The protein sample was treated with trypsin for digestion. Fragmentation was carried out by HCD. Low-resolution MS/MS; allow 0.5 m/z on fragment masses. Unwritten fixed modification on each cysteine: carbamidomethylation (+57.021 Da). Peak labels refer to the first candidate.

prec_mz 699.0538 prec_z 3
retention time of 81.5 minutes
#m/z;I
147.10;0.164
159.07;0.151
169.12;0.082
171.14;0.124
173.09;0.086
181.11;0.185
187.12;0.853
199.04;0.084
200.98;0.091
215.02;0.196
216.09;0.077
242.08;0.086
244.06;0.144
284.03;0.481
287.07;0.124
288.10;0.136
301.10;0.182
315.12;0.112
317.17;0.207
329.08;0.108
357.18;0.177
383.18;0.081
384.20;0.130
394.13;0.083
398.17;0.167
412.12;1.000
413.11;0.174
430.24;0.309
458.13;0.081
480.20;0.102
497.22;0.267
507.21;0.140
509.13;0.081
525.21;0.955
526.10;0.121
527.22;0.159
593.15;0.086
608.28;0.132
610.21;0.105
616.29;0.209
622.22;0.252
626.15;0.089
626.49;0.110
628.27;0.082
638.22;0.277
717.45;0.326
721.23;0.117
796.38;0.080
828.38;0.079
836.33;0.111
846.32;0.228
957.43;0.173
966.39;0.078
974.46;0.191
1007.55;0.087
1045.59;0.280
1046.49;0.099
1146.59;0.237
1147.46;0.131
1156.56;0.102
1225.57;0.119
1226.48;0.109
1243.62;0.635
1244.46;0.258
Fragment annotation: 147.10 = y1, 317.17 = y3, 430.24 = y4, 616.29 = y5, 717.45 = y6, 846.32 = y7, 974.46 = y8, 1045.59 = y9, 1146.59 = y10, 1243.62 = y11, 622.22 = y11^2, 215.02 = b2, 383.18 = b4, 626.15 = b6, 412.12 = y4-18, 828.38 = y7-18, 957.43 = y8-17, 1225.57 = y11-18, 480.20 = b5-18, 608.28 = b6-18, 187.12 = a2, 284.03 = a3, 159.07 = imm(W), 413.11 = y4-18+i, 1046.49 = y9+i, 1147.46 = y10+i, 1226.48 = y11-18+i, 1244.46 = y11+i
Potential peptides:
1. TLPADQIIPTAQETWLGLK, probability 99%
Mods: none; Molecular formula: C96H155N23O29; Error: +1.7 ppm; Cleavages seen: 13 of 18; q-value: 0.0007; Measured neutral mass: 2094.140 Da; Specificity: one end was not made by the enzyme; Residues whose order the peaks leave open: T1-L2, P3-A4, D5-Q6, G17-L18